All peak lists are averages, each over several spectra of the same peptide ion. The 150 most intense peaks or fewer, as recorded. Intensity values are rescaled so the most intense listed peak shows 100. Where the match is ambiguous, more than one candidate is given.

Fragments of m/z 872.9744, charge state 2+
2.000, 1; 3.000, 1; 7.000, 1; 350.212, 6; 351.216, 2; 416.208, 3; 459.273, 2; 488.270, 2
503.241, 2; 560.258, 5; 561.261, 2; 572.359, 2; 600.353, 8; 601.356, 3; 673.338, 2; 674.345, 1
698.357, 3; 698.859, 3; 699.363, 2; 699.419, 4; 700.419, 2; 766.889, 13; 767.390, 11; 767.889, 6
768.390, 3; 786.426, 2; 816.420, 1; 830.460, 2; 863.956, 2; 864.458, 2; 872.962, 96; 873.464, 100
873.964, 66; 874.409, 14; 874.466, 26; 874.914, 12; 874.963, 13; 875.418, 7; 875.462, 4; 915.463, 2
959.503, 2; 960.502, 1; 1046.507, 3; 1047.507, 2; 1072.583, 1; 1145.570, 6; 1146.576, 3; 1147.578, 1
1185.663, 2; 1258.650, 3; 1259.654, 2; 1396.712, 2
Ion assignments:
416.21,y4
503.24,y5
560.26,y6
673.34,y7
786.43,y8
915.46,y9
1046.51,y10
1145.57,y11
1258.65,y12
698.36,y13++
766.89,y14++
816.42,y15++
350.21,b3
600.35,b5
699.42,b6
830.46,b7
959.50,b8
1072.58,b9
1185.66,b10
572.36,a5
863.96,parent-H2O++
872.96,parent++
351.22,b3 M+1
561.26,y6 M+1
601.36,b5 M+1
674.35,y7 M+1
698.86,y13++ M+1
699.36,y13++ M+2
700.42,b6 M+1
767.39,y14++ M+1
767.89,y14++ M+2
768.39,y14++ M+3
864.46,parent-H2O++ M+1
873.46,parent++ M+1
873.96,parent++ M+2
874.47,parent++ M+3
960.50,b8 M+1
1047.51,y10 M+1
1146.58,y11 M+1
1147.58,y11 M+2
1259.65,y12 M+1
Rank 1: IVHHIVMELLGSGPDK
Match probability: 99%
Alternative assignments: none found
Formula: C78H129N21O22S; Theoretical neutral mass: 1743.9342 Da; Order not shown by the fragments: G13-K16

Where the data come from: The sample material stems from Zea mays. Ion dissociation was performed by CID.